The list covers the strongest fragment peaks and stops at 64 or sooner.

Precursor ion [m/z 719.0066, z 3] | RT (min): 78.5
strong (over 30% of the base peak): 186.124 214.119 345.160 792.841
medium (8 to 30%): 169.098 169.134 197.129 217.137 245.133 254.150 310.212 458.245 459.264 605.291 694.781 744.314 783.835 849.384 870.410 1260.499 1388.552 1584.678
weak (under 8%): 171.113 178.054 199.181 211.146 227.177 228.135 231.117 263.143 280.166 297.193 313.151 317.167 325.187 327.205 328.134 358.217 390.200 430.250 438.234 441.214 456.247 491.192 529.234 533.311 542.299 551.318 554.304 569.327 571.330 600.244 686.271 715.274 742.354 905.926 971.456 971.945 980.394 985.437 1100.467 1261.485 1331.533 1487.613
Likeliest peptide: NVMLLPVGAC[+57.0215]DDGAHSQNEK
Match confidence: confident, 99%
Mods: carbamidomethylation on C10; Formula: C88H143N27O32S2; Calculated monoisotopic mass: 2153.9834 Da; Mass error: +6.8 ppm; Share of listed intensity explained: 85%; Bond coverage: 14 of 19; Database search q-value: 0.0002
Marked peaks:
390.20: y3 +NEK
605.29: y5 +SQ
742.35: y6 +H
870.41: y8 +GA
985.44: y9 +D
1100.47: y10 +D
1260.50: y11 +C[+57.0215]
1331.53: y12 +A
1388.55: y13 +G
694.78: y13 2+
1487.61: y14 +V
744.31: y14 2+
1584.68: y15 +P
792.84: y15 2+
849.38: y16 2+ +L
905.93: y17 2+ +L
971.46: y18 2+ +M
214.12: b2 +NV
345.16: b3 +M
458.25: b4 +L
571.33: b5 +L
686.27: y13-NH3 2+
783.84: y15-H2O 2+
328.13: b3-NH3
441.21: b4-NH3
554.30: b5-NH3
186.12: a2
317.17: a3
430.25: a4
169.13: internal PV-CO
197.13: internal PV
199.18: internal LL-CO
211.15: internal LP
217.14: internal ML-CO
227.18: internal LL
228.14: internal VGA
231.12: internal VM
245.13: internal ML
254.15: internal PVG
310.21: internal LPV
325.19: internal PVGA
358.22: internal MLL
600.24: internal PVGAC[+57.0215]D

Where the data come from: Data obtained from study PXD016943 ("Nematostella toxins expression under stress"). Sample from Nematostella vectensis. Conditions of this sample: material: whole polyps (3 females pooled); strain: North Carolina population; treatment: control (20 °C, normal conditions). Proteolytic enzyme: trypsin. Which instrument and fragmentation? Q Exactive and HCD.